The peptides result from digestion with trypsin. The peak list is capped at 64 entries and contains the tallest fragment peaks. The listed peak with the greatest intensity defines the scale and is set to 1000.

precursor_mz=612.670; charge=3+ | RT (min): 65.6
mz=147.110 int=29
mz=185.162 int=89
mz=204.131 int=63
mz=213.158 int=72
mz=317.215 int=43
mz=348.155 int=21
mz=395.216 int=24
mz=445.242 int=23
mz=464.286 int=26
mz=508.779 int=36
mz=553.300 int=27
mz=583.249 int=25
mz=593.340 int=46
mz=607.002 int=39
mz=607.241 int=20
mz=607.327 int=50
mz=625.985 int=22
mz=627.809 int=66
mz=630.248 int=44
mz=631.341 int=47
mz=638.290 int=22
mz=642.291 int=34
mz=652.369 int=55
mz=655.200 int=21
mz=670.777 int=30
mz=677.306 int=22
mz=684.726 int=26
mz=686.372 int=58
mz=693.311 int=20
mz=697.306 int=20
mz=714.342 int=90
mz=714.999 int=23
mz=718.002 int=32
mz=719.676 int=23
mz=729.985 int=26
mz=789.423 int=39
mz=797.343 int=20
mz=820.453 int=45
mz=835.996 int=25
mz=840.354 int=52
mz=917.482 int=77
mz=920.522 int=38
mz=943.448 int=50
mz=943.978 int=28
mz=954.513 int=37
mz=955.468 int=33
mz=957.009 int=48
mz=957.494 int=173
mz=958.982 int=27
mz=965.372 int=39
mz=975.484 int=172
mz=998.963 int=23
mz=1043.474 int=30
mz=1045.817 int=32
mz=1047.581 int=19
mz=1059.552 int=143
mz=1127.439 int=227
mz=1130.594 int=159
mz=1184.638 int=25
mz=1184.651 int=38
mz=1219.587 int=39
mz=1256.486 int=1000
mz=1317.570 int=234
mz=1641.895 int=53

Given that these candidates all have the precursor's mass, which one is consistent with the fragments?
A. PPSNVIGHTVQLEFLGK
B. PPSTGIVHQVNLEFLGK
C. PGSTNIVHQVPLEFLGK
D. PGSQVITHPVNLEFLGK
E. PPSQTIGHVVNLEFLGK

Candidate B: PPSTGIVHQVNLEFLGK.

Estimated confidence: confident
Marked peaks: [(204.131, "y2"), (317.215, "y3"), (395.216, "b8^2+"), (464.286, "y4"), (508.779, "b10^2+"), (553.300, "b6"), (607.002, "prec-NH3^3+"), (652.369, "b7"), (789.423, "b8"), (820.453, "y7"), (917.482, "b9"), (1047.581, "y9"), (1130.594, "b11"), (1184.638, "y10"), (1641.895, "y15")]